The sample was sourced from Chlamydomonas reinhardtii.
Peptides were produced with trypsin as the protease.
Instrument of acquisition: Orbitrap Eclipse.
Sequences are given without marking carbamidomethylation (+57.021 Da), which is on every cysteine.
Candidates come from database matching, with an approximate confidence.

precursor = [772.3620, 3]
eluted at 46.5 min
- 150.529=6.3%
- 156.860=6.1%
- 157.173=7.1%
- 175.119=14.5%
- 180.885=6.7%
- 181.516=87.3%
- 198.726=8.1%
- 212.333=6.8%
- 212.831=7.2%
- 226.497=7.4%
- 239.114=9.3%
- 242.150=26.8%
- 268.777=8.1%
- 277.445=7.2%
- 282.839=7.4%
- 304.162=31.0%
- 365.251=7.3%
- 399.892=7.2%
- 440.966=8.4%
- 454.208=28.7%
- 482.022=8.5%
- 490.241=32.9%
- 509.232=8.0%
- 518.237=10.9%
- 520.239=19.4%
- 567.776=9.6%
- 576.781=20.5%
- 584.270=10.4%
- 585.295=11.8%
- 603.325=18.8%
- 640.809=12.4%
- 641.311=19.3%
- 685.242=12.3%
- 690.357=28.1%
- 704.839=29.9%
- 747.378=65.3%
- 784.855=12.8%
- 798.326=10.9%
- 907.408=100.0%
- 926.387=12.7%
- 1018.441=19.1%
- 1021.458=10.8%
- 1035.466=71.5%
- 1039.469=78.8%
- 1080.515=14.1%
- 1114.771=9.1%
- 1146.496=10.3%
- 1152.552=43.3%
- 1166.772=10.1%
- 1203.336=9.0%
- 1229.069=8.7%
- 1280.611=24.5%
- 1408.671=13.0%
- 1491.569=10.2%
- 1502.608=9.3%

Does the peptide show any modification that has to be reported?
None.

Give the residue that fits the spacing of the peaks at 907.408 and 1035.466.
The spacing of 128.058 matches glutamine (Q), whose residue mass is 128.059.

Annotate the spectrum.
175.119 y1 +R | 304.162 y2 +E | 490.241 y3 +W | 603.325 y4 +L | 690.357 y5 +S | 747.378 y6 +G | 907.408 y7 +C | 454.208 y7²⁺ | 1035.466 y8 +Q | 518.237 y8²⁺ | 242.150 b3 +GAL | 1039.469 b10 | 520.239 b10²⁺ | 1152.552 b11 +L | 576.781 b11²⁺ | 1280.611 b12 +Q | 640.809 b12²⁺ | 1408.671 b13 +Q | 704.839 b13²⁺ | 784.855 b14²⁺ +C | 1018.441 y8-NH3 | 509.232 y8-H2O²⁺ | 1146.496 y9-NH3 | 1021.458 b10-H2O | 567.776 b11-H2O²⁺ | 239.114 internal TH | 641.311 b12²⁺ isotope

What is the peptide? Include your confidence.
1. GALITHDDTDLQQCGSLWER	secure

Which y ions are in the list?
y1, y2, y3, y4, y5, y6, y7 and y8.

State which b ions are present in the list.
b3, b10, b11, b12, b13 and b14.

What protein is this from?
Uncharacterized protein (CHLRE_07g332300v5, A0A2K3DJX6), residues 534 to 553.

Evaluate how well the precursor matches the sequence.
The calculated value is m/z 772.3622, and the resulting error is -0.3 ppm.